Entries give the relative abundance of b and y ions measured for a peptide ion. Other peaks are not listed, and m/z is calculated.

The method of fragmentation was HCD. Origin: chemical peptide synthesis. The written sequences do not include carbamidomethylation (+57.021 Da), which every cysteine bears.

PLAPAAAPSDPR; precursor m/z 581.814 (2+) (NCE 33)
175.119 | 12.5 <y1>
211.144 | 37.5 <b2>
272.172 | 100.0 <y2>
282.181 | 25.7 <b3>
379.234 | 2.6 <b4>
441.227 | 7.3 <y9++>
521.308 | 3.8 <b6>
571.283 | 13.1 <y5>
592.345 | 5.8 <b7>
642.321 | 7.6 <y6>
713.358 | 6.8 <y7>
784.395 | 5.7 <y8>
881.448 | 31.8 <y9>
891.457 | 4.7 <b10>
952.485 | 9.5 <y10>

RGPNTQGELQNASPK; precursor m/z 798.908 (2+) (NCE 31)
147.113 | 12.1 <y1>
244.166 | 100.0 <y2>
331.198 | 30.6 <y3>
402.235 | 6.6 <y4>
420.702 | 3.9 <b8++>
425.226 | 2.8 <b4>
477.244 | 2.1 <b9++>
516.278 | 6.5 <y5>
526.273 | 1.6 <b5>
541.273 | 4.5 <b10++>
598.294 | 11.7 <b11++>
633.813 | 23.8 <b12++>
644.336 | 2.5 <y6>
654.332 | 8.9 <b6>
677.329 | 4.0 <b13++>
692.347 | 1.5 <y13++>
711.353 | 2.2 <b7>
757.420 | 4.7 <y7>
840.396 | 23.3 <b8>
943.484 | 2.5 <y9>
953.480 | 15.4 <b9>
1081.538 | 18.1 <b10>
1195.581 | 8.6 <b11>
1266.619 | 20.0 <b12>
1353.651 | 77.5 <b13>
1440.708 | 2.2 <y14>

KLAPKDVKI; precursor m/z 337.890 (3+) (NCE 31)
132.102 | 53.3 <y1>
180.136 | 2.3 <y3++>
242.186 | 8.6 <b2>
260.197 | 100.0 <y2>
301.697 | 1.8 <y5++>
313.223 | 26.7 <b3>
350.224 | 46.7 <y6++>
359.265 | 25.0 <y3>
376.737 | 4.7 <b7++>
385.742 | 6.0 <y7++>
410.276 | 8.6 <b4>
474.292 | 32.7 <y4>
538.371 | 2.1 <b5>
602.387 | 20.1 <y5>
653.398 | 3.5 <b6>
699.440 | 26.7 <y6>
752.466 | 2.1 <b7>
770.477 | 15.6 <y7>

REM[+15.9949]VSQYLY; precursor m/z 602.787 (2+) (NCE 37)
182.081 | 37.7 <y1>
266.631 | 1.6 <b4++>
286.151 | 2.1 <b2>
295.165 | 16.0 <y2>
310.147 | 9.6 <b5++>
374.176 | 1.7 <b6++>
433.186 | 13.7 <b3>
455.708 | 3.3 <b7++>
532.255 | 27.4 <b4>
619.287 | 16.1 <b5>
747.345 | 100.0 <b6>
910.409 | 51.8 <b7>
1023.493 | 5.0 <b8>

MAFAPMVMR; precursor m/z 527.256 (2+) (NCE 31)
175.119 | 25.7 <y1>
203.085 | 33.4 <b2>
317.164 | 44.4 <y5++>
350.153 | 30.4 <b3>
352.683 | 4.2 <y6++>
405.228 | 3.7 <y3>
421.190 | 3.4 <b4>
633.321 | 100.0 <y5>
704.358 | 44.5 <y6>
851.427 | 60.2 <y7>
922.464 | 23.9 <y8>

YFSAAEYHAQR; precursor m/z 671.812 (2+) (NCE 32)
175.119 | 8.3 <y1>
303.178 | 7.2 <y2>
311.139 | 29.4 <b2>
337.672 | 2.8 <y5++>
374.215 | 19.0 <y3>
398.171 | 13.5 <b3>
402.193 | 2.5 <y6++>
437.712 | 12.8 <y7++>
469.208 | 1.7 <b4>
473.230 | 11.7 <y8++>
511.274 | 25.8 <y4>
516.747 | 34.9 <y9++>
540.245 | 1.3 <b5>
590.281 | 18.8 <y10++>
669.288 | 1.6 <b6>
674.337 | 36.7 <y5>
803.379 | 33.9 <y6>
832.351 | 0.7 <b7>
874.417 | 44.5 <y7>
945.454 | 27.0 <y8>
969.410 | 1.6 <b8>
1032.486 | 100.0 <y9>
1040.447 | 1.2 <b9>
1168.506 | 0.9 <b10>
1179.554 | 7.6 <y10>

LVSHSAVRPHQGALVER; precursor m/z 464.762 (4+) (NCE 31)
175.119 | 20.1 <y1>
213.160 | 9.9 <b2>
304.162 | 5.4 <y2>
403.230 | 16.9 <y3>
423.899 | 4.0 <b12+++>
447.578 | 6.0 <b13+++>
516.314 | 10.7 <y4>
519.618 | 29.5 <y14+++>
542.804 | 9.6 <b10++>
548.629 | 86.7 <y15+++>
581.652 | 31.5 <y16+++>
581.826 | 5.5 <y10++>
631.360 | 8.1 <y11++>
635.344 | 4.6 <b12++>
644.373 | 11.0 <y6>
666.878 | 22.1 <y12++>
670.863 | 6.9 <b13++>
710.394 | 100.0 <y13++>

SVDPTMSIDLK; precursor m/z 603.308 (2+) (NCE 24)
147.113 | 4.0 <y1>
187.108 | 43.7 <b2>
260.197 | 8.4 <y2>
302.135 | 37.3 <b3>
375.224 | 2.8 <y3>
452.744 | 47.7 <y8++>
488.308 | 1.4 <y4>
500.235 | 1.0 <b5>
510.258 | 47.4 <y9++>
559.792 | 1.2 <y10++>
575.340 | 12.6 <y5>
631.276 | 2.4 <b6>
706.380 | 8.0 <y6>
807.428 | 10.8 <y7>
904.481 | 77.8 <y8>
1019.508 | 100.0 <y9>

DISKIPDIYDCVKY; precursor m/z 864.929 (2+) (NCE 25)
182.081 | 1.4 <y1>
229.118 | 6.2 <b2>
310.176 | 18.0 <y2>
316.150 | 7.7 <b3>
409.245 | 2.0 <y3>
444.245 | 32.4 <b4>
523.282 | 0.7 <b9++>
557.329 | 86.9 <b5>
569.275 | 9.9 <y4>
580.795 | 1.0 <b10++>
586.768 | 1.7 <y9++>
643.310 | 1.2 <y10++>
654.382 | 2.9 <b6>
660.811 | 1.4 <b11++>
684.302 | 4.6 <y5>
707.358 | 6.7 <y11++>
710.345 | 0.8 <b12++>
750.874 | 22.0 <y12++>
769.409 | 5.4 <b7>
774.392 | 2.2 <b13++>
807.416 | 7.3 <y13++>
847.365 | 9.0 <y6>
882.493 | 6.7 <b8>
960.450 | 8.1 <y7>
1045.556 | 2.2 <b9>
1075.476 | 2.3 <y8>
1160.583 | 3.9 <b10>
1172.529 | 100.0 <y9>
1285.613 | 12.3 <y10>
1320.614 | 1.1 <b11>
1419.682 | 3.0 <b12>

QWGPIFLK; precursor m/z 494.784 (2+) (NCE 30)
147.113 | 45.0 <y1>
260.197 | 26.9 <y2>
309.205 | 20.5 <y5++>
315.145 | 6.1 <b2>
337.715 | 17.7 <y6++>
407.265 | 49.8 <y3>
520.349 | 11.9 <y4>
617.402 | 24.2 <y5>
674.424 | 100.0 <y6>
729.372 | 1.5 <b6>
842.456 | 4.2 <b7>
860.503 | 8.3 <y7>

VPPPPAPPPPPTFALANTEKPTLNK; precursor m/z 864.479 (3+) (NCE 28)
147.113 | 13.9 <y1>
197.128 | 41.3 <b2>
261.156 | 24.6 <y2>
294.181 | 12.1 <b3>
374.240 | 3.8 <y3>
391.234 | 6.4 <b4>
465.766 | 4.6 <y8++>
522.788 | 9.1 <y9++>
558.306 | 15.6 <y10++>
559.324 | 13.1 <b6>
572.340 | 45.6 <y5>
614.848 | 13.4 <y11++>
650.367 | 4.6 <y12++>
656.377 | 3.4 <b7>
700.435 | 16.2 <y6>
723.901 | 4.9 <y13++>
829.478 | 14.0 <y7>
871.478 | 8.2 <y16++>
920.004 | 24.8 <y17++>
930.525 | 13.0 <y8>
968.531 | 35.8 <y18++>
1017.057 | 100.0 <y19++>
1044.568 | 29.2 <y9>
1044.588 | 29.2 <b11>
1052.575 | 8.8 <y20++>
1101.102 | 30.7 <y21++>
1115.605 | 28.3 <y10>
1149.628 | 32.2 <y22++>
1198.155 | 8.9 <y23++>
1228.690 | 11.4 <y11>
1299.727 | 3.4 <y12>